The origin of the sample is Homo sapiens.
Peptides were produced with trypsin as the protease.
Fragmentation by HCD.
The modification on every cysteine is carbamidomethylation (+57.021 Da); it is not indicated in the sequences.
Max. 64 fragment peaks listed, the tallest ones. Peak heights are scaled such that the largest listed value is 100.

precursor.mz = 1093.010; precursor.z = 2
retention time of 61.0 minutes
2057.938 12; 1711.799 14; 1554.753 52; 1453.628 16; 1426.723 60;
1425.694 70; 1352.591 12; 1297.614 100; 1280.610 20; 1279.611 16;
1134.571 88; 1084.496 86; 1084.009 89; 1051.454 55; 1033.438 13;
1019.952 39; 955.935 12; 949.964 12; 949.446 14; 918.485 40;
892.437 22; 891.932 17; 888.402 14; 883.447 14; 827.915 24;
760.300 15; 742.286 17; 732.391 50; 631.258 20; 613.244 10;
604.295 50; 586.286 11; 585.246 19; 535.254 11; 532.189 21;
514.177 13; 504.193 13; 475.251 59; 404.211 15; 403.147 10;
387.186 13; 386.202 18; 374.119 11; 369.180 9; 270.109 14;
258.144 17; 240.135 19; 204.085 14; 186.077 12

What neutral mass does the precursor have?
The value is 2184.005 Da, the product of (m/z − 1.00728) and 2.

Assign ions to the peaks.
y3 404.21
y4 475.25
y5 604.30
y6 732.39
y8 918.49
y10 1134.57
y11 1297.61
y12 1425.69
y13 1554.75
y15^2 891.93
y16^2 949.45
b4 403.15
b5 532.19
b6 631.26
b7 760.30
b8 888.40
b9 1051.45
b13 1453.63
b18^2 1019.95
y2-H2O 258.14
y3-H2O 386.20
y3-NH3 387.19
y5-H2O 586.29
y11-H2O 1279.61
y11-NH3 1280.61
b3-H2O 270.11
b5-H2O 514.18
b6-H2O 613.24
b7-H2O 742.29
b9-H2O 1033.44
a5 504.19
p-H2O^2 1084.01
p-NH3^2 1084.50
internal EDE 374.12
y15^2 13C 892.44

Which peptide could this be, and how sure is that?
GTEDEVEKYSESVKEAQEK (99%)

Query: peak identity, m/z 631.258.
m/z 631.258 corresponds to b6, i.e. the first 6 residues (GTEDEV), charge 1+.

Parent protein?
Tropomyosin beta chain (TPM2, P07951), residues 52 to 70.

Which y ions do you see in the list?
y3, y4, y5, y6, y8, y10, y11, y12, y13, y15 and y16.

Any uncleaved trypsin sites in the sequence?
No cut occurred after K8 and K14, so the count is 2.